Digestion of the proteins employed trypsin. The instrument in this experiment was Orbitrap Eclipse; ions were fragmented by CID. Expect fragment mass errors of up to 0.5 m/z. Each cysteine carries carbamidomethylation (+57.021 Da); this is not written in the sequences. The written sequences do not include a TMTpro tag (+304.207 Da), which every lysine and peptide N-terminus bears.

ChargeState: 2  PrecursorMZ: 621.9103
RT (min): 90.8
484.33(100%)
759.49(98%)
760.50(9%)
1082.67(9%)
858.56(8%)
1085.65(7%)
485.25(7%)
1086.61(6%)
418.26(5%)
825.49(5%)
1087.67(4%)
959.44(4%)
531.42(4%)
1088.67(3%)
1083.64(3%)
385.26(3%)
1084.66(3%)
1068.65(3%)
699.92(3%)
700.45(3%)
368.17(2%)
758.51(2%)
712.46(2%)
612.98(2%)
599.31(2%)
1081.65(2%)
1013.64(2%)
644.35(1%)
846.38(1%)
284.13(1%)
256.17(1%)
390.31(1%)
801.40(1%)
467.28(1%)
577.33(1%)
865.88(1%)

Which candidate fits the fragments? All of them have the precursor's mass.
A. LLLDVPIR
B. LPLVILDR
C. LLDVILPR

Option A.

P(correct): 0.99
Peak labels: 385.26 is y3 | 484.33 is y4 | 825.49 is y7 | 418.26 is b1 | 531.42 is b2 | 759.49 is b4 | 858.56 is b5 | 1068.65 is b7 | 368.17 is y3-NH3 | 390.31 is a1 | 485.25 is y4 13C | 760.50 is b4 13C